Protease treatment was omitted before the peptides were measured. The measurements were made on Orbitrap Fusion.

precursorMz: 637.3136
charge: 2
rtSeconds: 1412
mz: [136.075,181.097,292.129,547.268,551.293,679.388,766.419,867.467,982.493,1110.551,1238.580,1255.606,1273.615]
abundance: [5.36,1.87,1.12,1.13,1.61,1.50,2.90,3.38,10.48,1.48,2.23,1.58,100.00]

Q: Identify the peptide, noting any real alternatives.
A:
- YQDTSKYNVR, probability 99%

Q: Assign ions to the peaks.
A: 551.293 y4 | 679.388 y5 +K | 766.419 y6 +S | 867.467 y7 +T | 982.493 y8 +D | 1110.551 y9 +Q | 292.129 b2 +YQ | 547.268 y9-NH3 2+ | 1273.615 precursor | 136.075 imm. Y

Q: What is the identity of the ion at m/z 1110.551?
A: m/z: 1110.551 | Ion: y9 | Description: the last 9 residues (QDTSKYNVR), charge 1+

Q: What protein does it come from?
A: Survival of motor neuron-related-splicing factor 30 (SMNDC1, O75940), residues 224 to 233.

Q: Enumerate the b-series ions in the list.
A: b2.

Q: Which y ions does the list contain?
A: y4, y5, y6, y7, y8 and y9.